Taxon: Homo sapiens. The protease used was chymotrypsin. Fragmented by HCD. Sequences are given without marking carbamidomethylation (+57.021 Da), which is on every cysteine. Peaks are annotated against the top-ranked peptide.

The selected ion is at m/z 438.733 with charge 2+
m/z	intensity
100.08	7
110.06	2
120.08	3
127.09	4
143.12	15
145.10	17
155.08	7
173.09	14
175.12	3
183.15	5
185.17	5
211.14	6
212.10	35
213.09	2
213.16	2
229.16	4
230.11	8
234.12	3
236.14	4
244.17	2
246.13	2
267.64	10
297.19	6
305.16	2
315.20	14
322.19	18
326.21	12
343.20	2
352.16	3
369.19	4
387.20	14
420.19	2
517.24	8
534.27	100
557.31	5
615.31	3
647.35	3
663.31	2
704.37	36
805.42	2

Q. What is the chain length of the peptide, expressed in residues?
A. 8 residues long.

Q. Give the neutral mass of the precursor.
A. 875.451 Da [(m/z − 1.00728) × 2].

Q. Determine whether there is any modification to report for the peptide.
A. The answer is no.

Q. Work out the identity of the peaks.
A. 322.19 (y2 +RF) | 534.27 (y4 +PD) | 267.64 (y4^2) | 647.35 (y5 +I) | 704.37 (y6 +G) | 805.42 (y7 +T) | 173.09 (b2 +AT) | 230.11 (b3 +G) | 343.20 (b4 +I) | 305.16 (y2-NH3) | 420.19 (y3-NH3) | 517.24 (y4-NH3) | 155.08 (b2-H2O) | 212.10 (b3-H2O) | 145.10 (a2) | 315.20 (a4) | 183.15 (int IP-CO) | 211.14 (int IP) | 213.09 (int PD) | 369.19 (int PDR) | 120.08 (immonium F)

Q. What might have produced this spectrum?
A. ATGIPDRF (99%)

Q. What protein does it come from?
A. Immunoglobulin kappa variable 3D-20 (IGKV3D-20, A0A0C4DH25), residues 76 to 83 (shared; other genes: 1).